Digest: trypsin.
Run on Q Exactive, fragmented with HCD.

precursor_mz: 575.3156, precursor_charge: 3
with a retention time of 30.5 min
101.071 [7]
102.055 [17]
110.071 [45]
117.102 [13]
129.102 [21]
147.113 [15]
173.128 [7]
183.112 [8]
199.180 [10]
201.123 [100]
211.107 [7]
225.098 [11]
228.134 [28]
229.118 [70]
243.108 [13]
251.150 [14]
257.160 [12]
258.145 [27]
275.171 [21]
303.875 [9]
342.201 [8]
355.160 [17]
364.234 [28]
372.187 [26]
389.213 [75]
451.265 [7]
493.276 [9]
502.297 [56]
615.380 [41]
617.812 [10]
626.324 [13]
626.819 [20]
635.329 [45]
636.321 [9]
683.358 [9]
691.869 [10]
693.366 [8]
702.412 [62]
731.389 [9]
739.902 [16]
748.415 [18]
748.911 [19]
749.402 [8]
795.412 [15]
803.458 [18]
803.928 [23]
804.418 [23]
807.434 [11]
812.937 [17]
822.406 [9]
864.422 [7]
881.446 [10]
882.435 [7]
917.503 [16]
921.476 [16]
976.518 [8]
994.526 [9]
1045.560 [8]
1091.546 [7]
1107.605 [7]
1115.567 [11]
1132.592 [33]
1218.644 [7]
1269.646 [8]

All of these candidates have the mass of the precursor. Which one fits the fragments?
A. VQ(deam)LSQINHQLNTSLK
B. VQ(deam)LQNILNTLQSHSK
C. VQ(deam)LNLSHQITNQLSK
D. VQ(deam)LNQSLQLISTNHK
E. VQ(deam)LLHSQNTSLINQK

Choose E, VQ(deam)LLHSQNTSLINQK.

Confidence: near certain, 98%
Ions assigned: 101.071 Q immonium | 110.071 H immonium | 129.102 y1-H2O | 147.113 y1 | 201.123 a2 | 211.107 b2-H2O | 225.098 int HS | 228.134 int IN | 229.118 b2 | 243.108 int QN | 251.150 int LH | 257.160 y2-H2O | 258.145 y2-NH3 | 275.171 y2 | 342.201 b3 | 364.234 int LLH | 372.187 y3-NH3 | 389.213 y3 | 451.265 int LLHS | 493.276 int Q(deam)LLH | 502.297 y4 | 615.380 y5 | 626.324 y11-H2O^2+ | 626.819 y11-NH3^2+ | 635.329 y11^2+ | 683.358 y12-NH3^2+ | 691.869 y12^2+ | 702.412 y6 | 739.902 y13-NH3^2+ | 748.415 y13^2+ | 748.911 y13^2+ isotope | 803.458 y7 | 803.928 y14-H2O^2+ | 804.418 y14-NH3^2+ | 807.434 b7 | 812.937 y14^2+ | 917.503 y8 | 921.476 b8 | 1045.560 y9 | 1091.546 b10-H2O | 1115.567 y10-NH3 | 1132.592 y10 | 1269.646 y11